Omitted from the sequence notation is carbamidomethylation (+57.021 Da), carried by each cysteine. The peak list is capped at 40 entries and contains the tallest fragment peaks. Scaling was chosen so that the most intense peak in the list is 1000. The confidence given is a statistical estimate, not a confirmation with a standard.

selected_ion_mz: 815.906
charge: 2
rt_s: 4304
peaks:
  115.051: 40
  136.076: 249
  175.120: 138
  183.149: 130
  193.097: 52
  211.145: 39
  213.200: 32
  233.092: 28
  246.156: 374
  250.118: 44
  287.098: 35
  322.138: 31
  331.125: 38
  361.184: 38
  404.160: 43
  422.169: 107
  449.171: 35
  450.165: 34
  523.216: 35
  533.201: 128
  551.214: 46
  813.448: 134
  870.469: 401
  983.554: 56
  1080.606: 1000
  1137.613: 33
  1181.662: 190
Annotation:
m/z 115.051: b2
m/z 136.076: imm. Y
m/z 175.120: y1
m/z 183.149: internal PI-CO
m/z 211.145: internal PI
m/z 246.156: y2
m/z 287.098: b4
m/z 322.138: internal GYT
m/z 361.184: y3
m/z 422.169: a5
m/z 450.165: b5
m/z 523.216: a6
m/z 533.201: b6-H2O
m/z 551.214: b6
m/z 813.448: y7
m/z 870.469: y8
m/z 983.554: y9
m/z 1080.606: y10
m/z 1181.662: y11
Peptide: GGDGYTPIGPELIDAR
Confidence: 0.99
PTMs: none | Cleavages seen: 10 of 15 | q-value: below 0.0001 | Measured neutral mass: 1629.797 Da | Order taken from the database: D3-G4, P10-I13

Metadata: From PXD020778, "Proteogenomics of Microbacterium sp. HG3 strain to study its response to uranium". The sample was sourced from Microbacterium sp. Sample details: strain: HG3. Enzyme: trypsin. Mass spectrometer used: Q Exactive HF.